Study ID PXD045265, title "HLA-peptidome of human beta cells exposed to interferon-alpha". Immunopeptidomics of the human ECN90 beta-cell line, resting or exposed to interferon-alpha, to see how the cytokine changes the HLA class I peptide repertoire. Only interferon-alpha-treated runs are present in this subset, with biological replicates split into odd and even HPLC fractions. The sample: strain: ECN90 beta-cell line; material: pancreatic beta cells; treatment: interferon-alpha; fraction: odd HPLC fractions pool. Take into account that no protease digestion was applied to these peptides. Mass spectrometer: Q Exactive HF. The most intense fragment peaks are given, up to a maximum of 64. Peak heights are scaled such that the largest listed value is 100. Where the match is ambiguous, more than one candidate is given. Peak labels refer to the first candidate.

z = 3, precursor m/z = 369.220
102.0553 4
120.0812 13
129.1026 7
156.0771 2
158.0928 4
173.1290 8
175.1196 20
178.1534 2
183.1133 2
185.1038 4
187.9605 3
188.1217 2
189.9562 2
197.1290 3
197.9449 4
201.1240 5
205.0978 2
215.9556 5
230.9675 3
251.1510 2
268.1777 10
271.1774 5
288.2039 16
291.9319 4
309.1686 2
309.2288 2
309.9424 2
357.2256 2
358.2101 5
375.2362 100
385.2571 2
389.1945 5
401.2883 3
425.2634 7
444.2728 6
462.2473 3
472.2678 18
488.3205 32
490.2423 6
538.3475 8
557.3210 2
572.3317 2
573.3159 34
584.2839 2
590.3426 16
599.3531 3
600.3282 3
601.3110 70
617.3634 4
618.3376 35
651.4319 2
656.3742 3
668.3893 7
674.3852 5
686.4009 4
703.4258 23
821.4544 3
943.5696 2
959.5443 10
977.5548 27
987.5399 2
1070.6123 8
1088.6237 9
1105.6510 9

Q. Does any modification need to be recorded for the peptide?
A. Nope.

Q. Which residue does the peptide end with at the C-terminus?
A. R = arginine.

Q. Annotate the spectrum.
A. Imm-E at 102.06, Imm-F at 120.08, y(1)-NH3 at 158.09, internal IS-CO at 173.13, y(1) at 175.12, internal IS-H2O at 183.11, y(3)²⁺ at 188.12, internal IS at 201.12, internal FG at 205.10, b(2)-NH3 at 268.18, y(2)-NH3 at 271.18, y(2) at 288.20, y(3)-H2O at 357.23, y(3)-NH3 at 358.21, y(3) at 375.24, b(4)-NH3 at 472.27, y(4) at 488.32, internal RFGE at 490.24, a(5) at 590.34, y(5)-H2O at 599.35, b(5)-H2O at 600.33, b(5)-NH3 at 601.31, y(5) at 617.36, b(5) at 618.34, y(6)-H2O at 656.37, y(6) at 674.39, y(7) at 821.45, y(8)-H2O at 959.54, y(8) at 977.55, parent at 1105.65

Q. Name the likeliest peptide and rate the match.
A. KRFGEISLR, 99%

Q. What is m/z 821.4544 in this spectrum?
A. m/z 821.4544 corresponds to y(7), i.e. the last 7 residues (FGEISLR), charge 1+.

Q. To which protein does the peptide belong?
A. Putative RNA-binding protein 15B (RBM15B, Q8NDT2), residues 164 to 172.

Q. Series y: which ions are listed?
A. y1, y2, y3, y4, y5, y6, y7 and y8.